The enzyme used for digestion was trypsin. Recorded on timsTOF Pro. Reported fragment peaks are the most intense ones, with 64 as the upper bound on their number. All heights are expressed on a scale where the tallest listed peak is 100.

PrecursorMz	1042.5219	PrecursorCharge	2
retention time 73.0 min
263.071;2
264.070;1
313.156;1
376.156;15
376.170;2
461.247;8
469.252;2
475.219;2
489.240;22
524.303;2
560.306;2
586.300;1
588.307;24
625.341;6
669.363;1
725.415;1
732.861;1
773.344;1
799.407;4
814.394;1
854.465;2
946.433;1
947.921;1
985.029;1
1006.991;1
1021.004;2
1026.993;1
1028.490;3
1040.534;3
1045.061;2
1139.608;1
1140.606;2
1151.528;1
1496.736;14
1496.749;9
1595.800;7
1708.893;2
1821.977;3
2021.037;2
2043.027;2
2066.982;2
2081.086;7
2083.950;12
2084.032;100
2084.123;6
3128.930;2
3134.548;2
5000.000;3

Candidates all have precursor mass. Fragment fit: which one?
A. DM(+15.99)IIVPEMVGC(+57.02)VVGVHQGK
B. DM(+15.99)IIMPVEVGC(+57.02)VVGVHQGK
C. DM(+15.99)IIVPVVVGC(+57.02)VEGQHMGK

Answer: A

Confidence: 99%
Interpreted peaks:
b2: 263.071
b3: 376.156
a4: 461.247
y4: 469.252
b4: 489.240
b5: 588.307
y6: 625.341
b7: 814.394
y10: 1040.534
y11: 1139.608
y11 isotope: 1140.606
y14: 1496.736
y15: 1595.800
y16: 1708.893
y17: 1821.977
precursor: 2084.032